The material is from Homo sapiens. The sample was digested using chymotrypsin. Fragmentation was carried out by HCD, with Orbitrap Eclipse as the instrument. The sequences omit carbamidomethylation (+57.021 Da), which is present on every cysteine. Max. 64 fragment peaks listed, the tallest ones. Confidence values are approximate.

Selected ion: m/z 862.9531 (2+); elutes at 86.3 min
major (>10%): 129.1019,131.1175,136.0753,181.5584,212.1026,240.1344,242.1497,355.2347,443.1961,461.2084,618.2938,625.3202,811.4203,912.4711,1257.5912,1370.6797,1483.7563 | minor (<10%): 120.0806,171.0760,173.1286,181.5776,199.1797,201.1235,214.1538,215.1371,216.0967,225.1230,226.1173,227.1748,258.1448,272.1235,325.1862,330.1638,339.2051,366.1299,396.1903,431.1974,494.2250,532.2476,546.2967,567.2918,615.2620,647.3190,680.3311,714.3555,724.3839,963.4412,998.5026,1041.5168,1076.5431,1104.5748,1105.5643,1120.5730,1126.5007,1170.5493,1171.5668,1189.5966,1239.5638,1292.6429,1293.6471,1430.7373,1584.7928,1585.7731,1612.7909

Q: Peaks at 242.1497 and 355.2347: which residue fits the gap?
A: gap=113.0850; residue=leucine or isoleucine (L/I); residue mass=113.0841

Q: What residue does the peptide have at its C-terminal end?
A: Leucine or isoleucine, symbol L/I.

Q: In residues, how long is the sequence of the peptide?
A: 15 residues long.

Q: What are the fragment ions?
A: b2 at 242.1497; b3 at 355.2347; y5 at 625.3202; y11 at 1257.5912; y12 at 1370.6797; immonium Y at 136.0753; y13 at 1483.7563; y7 at 811.4203; y8 at 912.4711; b2-NH3 at 225.1230; y6 at 724.3839; y9 at 1041.5168; int(KSDY) at 494.2250; y10 at 1170.5493; int(LS) at 201.1235; b13 at 1430.7373; int(IL) at 227.1748; a2 at 214.1538; y11-H2O at 1239.5638; int(LS-CO) at 173.1286; int(IL-CO) at 199.1797; int(LSE) at 330.1638; int(SDY) at 366.1299

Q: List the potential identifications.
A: LQILSEETSVKSDYL (confident, 99%)

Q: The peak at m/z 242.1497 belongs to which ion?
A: m/z 242.1497 = b2; the first 2 residues (LQ), charge 1+.

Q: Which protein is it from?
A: Interferon-induced, double-stranded RNA-activated protein kinase (EIF2AK2, P19525), residues 163 to 177.

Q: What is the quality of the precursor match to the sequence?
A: The calculated m/z equals 862.9513; accordingly, the error equals +2.1 ppm.